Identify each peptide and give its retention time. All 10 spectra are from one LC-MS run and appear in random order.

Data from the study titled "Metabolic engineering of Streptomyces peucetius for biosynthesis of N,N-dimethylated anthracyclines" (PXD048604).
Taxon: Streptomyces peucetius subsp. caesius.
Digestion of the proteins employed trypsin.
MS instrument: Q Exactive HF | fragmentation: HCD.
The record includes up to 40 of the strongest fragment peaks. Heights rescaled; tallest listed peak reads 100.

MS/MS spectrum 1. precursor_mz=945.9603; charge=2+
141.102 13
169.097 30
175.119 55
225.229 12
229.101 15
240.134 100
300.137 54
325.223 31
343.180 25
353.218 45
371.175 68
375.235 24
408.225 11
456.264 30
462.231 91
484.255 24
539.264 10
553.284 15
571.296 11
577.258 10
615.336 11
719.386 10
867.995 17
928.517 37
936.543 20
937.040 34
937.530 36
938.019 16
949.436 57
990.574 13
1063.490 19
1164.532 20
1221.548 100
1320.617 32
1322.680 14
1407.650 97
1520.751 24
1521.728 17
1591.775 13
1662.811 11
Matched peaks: 175.119 y1 +R; 462.231 y4 +GTE; 577.258 y5 +D; 949.436 y8 +PQF; 1063.490 y9 +N; 1164.532 y10 +T; 1221.548 y11 +G; 1320.617 y12 +V; 1407.650 y13 +S; 1591.775 y15 +AI; 1662.811 y16 +A; 229.101 b2 +MP; 300.137 b3 +A; 371.175 b4 +A; 484.255 b5 +I; 571.296 b6 +S; 553.284 b6-H2O; 343.180 a4; 456.264 a5; 141.102 int PA-CO; 169.097 int PA; 240.134 int PAA; 353.218 int PAAI
Candidate sequences:
* MPAAISVGTNPQFDGTER: confident, 99%
Recorded at 42.6 min

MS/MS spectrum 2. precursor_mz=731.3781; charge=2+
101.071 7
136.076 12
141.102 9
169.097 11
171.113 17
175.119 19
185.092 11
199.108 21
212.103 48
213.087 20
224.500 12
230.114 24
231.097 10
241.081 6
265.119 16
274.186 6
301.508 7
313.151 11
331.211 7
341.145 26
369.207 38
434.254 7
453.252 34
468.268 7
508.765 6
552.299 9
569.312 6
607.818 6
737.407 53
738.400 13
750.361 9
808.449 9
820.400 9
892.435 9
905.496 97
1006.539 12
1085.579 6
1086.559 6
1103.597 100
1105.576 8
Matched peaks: 175.119 y1 +R; 274.186 y2 +V; 331.211 y3 +G; 468.268 y4 +H; 569.312 y5 +T; 737.407 y7 +PA; 369.207 y7++; 808.449 y8 +A; 905.496 y9 +P; 453.252 y9++; 1006.539 y10 +T; 1103.597 y11 +P; 552.299 y11++; 230.114 b3 +GAT; 1085.579 y11-H2O; 1086.559 y11-NH3; 607.818 y12-H2O++; 212.103 b3-H2O; 341.145 b4-H2O; 101.071 a2; 141.102 int PA-CO; 169.097 int PA; 171.113 int PT-CO; 199.108 int PT; 213.087 int TE-H2O; 231.097 int TE
Candidate sequences:
* GATEPTPAPATHGVR: confident, 99%
Recorded at 20.8 min

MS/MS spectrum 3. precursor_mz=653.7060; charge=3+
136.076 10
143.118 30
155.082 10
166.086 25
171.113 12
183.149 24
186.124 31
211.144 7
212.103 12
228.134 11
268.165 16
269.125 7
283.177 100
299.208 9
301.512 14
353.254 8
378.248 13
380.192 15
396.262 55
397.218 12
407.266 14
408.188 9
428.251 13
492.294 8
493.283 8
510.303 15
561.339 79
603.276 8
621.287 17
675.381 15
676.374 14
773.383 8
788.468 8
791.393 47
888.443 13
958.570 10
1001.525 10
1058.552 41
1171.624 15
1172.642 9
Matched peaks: 166.086 y1 +F; 407.266 y3 +KL; 561.339 y5 +PG; 675.381 y6 +N; 788.468 y7 +L; 958.570 y9 +GI; 171.113 b2 +GI; 299.208 b3 +K; 428.251 b4 +E; 791.393 b7 +TFD; 888.443 b8 +P; 1001.525 b9 +L; 1058.552 b10 +G; 1171.624 b11 +I; 773.383 b7-H2O; 143.118 a2; 155.082 int PG; 183.149 int PL-CO; 186.124 int GK; 211.144 int PL; 212.103 int NP; 228.134 int LN; 268.165 int PLG; 269.125 int NPG; 283.177 int PGK; 396.262 int PGKL; 397.218 int NPGK
Candidate sequences:
* GIKETFDPLGILNPGKLF: confident, 99%
Recorded at 66.7 min

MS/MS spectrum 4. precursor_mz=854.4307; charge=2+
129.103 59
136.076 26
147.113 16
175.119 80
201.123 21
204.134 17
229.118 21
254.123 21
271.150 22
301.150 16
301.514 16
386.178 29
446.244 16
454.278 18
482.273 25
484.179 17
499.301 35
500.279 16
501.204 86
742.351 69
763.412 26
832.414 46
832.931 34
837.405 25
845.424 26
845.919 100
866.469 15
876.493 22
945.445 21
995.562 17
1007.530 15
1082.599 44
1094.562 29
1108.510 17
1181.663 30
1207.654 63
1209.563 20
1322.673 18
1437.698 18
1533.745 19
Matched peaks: 175.119 y1 +R; 499.301 y5; 763.412 y7 +YT; 876.493 y8 +I; 1007.530 y9 +M; 1094.562 y10 +S; 1207.654 y11 +L; 1322.673 y12 +D; 1437.698 y13 +D; 271.150 b2 +NR; 386.178 b3 +D; 501.204 b4 +D; 945.445 b8; 1108.510 b9 +Y; 1209.563 b10 +T; 1533.745 b14; 482.273 y5-NH3; 254.123 b2-NH3; 484.179 b4-NH3; 845.424 parent-H2O++; 845.919 parent-NH3++; 201.123 int LS; 229.118 int DL; 136.076 immonium Y
Candidate sequences:
* NRDDLSMIYTPGVAR: confident, 99%
Recorded at 42.8 min

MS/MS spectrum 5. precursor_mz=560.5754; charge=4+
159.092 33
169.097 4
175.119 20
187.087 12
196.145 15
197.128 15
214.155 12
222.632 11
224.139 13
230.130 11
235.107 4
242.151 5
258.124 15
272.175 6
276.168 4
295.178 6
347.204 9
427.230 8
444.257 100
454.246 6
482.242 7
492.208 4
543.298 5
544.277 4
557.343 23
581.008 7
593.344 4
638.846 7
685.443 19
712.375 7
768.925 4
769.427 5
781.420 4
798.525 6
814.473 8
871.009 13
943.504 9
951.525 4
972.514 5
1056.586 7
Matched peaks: 175.119 y1 +R; 276.168 y2 +T; 347.204 y3 +A; 444.257 y4 +P; 222.632 y4++; 557.343 y5 +I; 685.443 y6 +K; 798.525 y7 +I; 814.473 y14++; 871.009 y15++ +L; 581.008 y15+++; 242.151 b2 +QL; 427.230 y4-NH3; 224.139 b2-H2O; 295.178 b3-H2O; 482.242 b4-NH3; 638.846 b11-H2O++; 712.375 b12-H2O++; 768.925 b13-H2O++; 214.155 a2; 169.097 int PA; 230.130 int AW-CO; 258.124 int AW; 159.092 immonium W; 769.427 b13-H2O++ isotope
Candidate sequences:
* QLAWLVDRPNTFIKIPATR: confident, 99%
Recorded at 57.1 min

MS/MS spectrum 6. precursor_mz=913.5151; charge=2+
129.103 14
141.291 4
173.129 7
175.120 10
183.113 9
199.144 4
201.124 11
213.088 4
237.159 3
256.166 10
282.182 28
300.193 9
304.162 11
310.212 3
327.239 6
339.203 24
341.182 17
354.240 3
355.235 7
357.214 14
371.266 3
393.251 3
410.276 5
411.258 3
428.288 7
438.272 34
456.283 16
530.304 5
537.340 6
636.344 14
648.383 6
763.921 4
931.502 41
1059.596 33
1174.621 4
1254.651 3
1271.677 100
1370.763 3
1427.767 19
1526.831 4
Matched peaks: 175.120 y1 +R; 648.383 y6; 931.502 y9 +PGE; 1059.596 y10 +K; 530.304 y10++; 1174.621 y11 +D; 1271.677 y12 +P; 636.344 y12++; 1427.767 y14 +GV; 1526.831 y15 +V; 763.921 y15++; 201.124 b2 +VT; 300.193 b3 +V; 456.283 b5 +VG; 1254.651 y12-NH3; 183.113 b2-H2O; 282.182 b3-H2O; 438.272 b5-H2O; 537.340 b6-H2O; 173.129 a2; 428.288 a5; 199.144 int VV; 213.088 int PD; 256.166 int VVG; 341.182 int PDK; 355.235 int VVGV; 357.214 int TVVG
Candidate sequences:
* VTVVGVPDKPGEAAAIFR: confident, 99%
Recorded at 48.4 min

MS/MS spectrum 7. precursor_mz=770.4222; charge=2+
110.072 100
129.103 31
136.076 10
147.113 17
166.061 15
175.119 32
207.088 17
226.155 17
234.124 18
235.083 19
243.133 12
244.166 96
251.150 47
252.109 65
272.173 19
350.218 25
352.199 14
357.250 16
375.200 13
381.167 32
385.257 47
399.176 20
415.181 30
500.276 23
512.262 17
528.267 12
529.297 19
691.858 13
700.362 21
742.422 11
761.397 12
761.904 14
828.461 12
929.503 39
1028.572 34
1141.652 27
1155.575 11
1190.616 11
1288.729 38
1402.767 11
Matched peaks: 175.119 y1 +R; 272.173 y2 +P; 385.257 y3 +I; 500.276 y4 +D; 700.362 y6 +AE; 828.461 y7 +K; 929.503 y8 +T; 1028.572 y9 +V; 1141.652 y10 +L; 1288.729 y11 +F; 1402.767 y12 +N; 252.109 b2 +HN; 399.176 b3 +F; 512.262 b4 +L; 1155.575 b10; 235.083 b2-NH3; 381.167 b3-H2O; 761.904 parent-NH3++; 375.200 int NFL; 110.072 immonium H
Candidate sequences:
* HNFLVTKAEDIPR: confident, 99%
Recorded at 35.0 min

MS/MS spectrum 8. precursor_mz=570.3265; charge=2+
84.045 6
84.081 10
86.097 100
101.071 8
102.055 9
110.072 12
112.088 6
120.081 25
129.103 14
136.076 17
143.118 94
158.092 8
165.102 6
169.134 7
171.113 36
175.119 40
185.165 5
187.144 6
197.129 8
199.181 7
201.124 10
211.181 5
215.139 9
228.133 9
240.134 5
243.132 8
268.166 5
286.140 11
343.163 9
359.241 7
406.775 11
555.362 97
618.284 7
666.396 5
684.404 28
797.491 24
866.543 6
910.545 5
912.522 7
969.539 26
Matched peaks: 175.119 y1 +R; 359.241 y3 +AL; 555.362 y5 +PV; 684.404 y6 +E; 797.491 y7 +L; 912.522 y8 +D; 969.539 y9 +G; 171.113 b2 +GL; 228.133 b3 +G; 343.163 b4 +D; 158.092 y1-NH3; 666.396 y6-H2O; 143.118 a2; 169.134 int PV-CO; 197.129 int PV; 215.139 int LE-CO; 243.132 int LE; 268.166 int PVA; 286.140 int LGD; 84.045 immonium E-H2O; 86.097 immonium L/I; 102.055 immonium E; 112.088 immonium R-NH3
Candidate sequences:
* GLGDLEPVALR: confident, 99%
Recorded at 49.3 min

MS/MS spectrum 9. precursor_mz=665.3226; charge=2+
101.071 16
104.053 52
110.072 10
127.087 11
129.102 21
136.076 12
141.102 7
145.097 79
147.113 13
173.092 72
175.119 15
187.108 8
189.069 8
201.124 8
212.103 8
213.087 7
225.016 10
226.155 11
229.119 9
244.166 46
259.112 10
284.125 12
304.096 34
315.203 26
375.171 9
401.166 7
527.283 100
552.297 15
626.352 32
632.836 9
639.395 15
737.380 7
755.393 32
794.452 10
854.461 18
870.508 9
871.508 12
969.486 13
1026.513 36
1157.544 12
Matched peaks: 147.113 y1 +K; 244.166 y2 +P; 315.203 y3 +A; 527.283 y5 +PD; 626.352 y6 +V; 755.393 y7 +E; 854.461 y8 +V; 969.486 y9 +D; 1026.513 y10 +G; 1157.544 y11 +M; 173.092 b2 +TA; 129.102 y1-H2O; 226.155 y2-H2O; 737.380 y7-H2O; 145.097 a2; 189.069 int MG; 201.124 int VE-CO; 213.087 int PD; 229.119 int VE; 284.125 int PDA; 304.096 int MGD; 401.166 int GDVE; 104.053 immonium M
Candidate sequences:
* TAMGDVEVPDAPK: confident, 99%
Recorded at 36.7 min

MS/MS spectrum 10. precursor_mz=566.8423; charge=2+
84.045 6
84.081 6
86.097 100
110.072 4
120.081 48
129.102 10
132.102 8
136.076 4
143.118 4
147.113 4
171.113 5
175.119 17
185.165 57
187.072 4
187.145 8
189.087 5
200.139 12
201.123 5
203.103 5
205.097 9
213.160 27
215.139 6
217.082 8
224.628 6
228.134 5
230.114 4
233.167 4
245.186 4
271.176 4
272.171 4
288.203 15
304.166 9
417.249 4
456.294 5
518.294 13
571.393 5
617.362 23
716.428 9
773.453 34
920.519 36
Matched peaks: 175.119 y1 +R; 288.203 y2 +L; 518.294 y4 +TE; 617.362 y5 +V; 773.453 y7 +GV; 920.519 y8 +F; 213.160 b2 +VL; 417.249 b4 +FG; 716.428 b7 +VVT; 271.176 y2-NH3; 185.165 a2; 201.123 int VT; 205.097 int FG; 304.166 int FGV; 84.045 immonium E-H2O; 86.097 immonium L/I; 120.081 immonium F
Candidate sequences:
* VLFGVVTELR: confident, 99%
Recorded at 56.8 min